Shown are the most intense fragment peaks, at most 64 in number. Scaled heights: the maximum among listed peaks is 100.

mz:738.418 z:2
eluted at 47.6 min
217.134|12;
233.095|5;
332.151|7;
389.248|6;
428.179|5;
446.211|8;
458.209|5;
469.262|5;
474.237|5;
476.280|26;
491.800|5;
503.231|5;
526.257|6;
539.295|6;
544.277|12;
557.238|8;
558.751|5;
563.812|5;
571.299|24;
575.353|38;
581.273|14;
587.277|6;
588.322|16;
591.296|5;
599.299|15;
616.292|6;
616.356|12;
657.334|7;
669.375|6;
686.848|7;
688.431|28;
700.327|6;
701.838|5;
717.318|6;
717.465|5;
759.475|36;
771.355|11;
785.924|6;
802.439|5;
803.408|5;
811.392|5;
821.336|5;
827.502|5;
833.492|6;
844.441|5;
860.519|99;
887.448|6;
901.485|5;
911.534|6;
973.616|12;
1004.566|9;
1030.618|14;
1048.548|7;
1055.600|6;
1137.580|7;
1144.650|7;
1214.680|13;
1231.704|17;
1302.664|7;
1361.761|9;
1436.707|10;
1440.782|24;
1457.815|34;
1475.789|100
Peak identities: 217.134 a(2); 389.248 y(3); 446.211 b(4); 476.280 y(4); 503.231 b(5); 575.353 y(5); 616.356 y(12) 2+; 688.431 y(6); 700.327 b(7)-NH3; 759.475 y(7); 860.519 y(8); 901.485 b(9); 973.616 y(9); 1030.618 y(10); 1144.650 y(11); 1214.680 y(12)-NH3; 1231.704 y(12)
Peptide call: LMSNGITALVSITR
Confidence: very high, 99%
Not ruled out: n/a
Formula: C63H114N18O20S | Explained intensity: 42% | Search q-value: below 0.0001 | Protein match: tRNA-2-methylthio-N(6)-dimethylallyladenosine synthase (miaB, A5FIU2) | Organism: Flavobacterium johnsoniae | Neutral mass: 1474.821 Da

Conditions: Source species: Flavobacterium johnsoniae. Peptides were generated by digestion with trypsin. The instrument used was timsTOF Pro.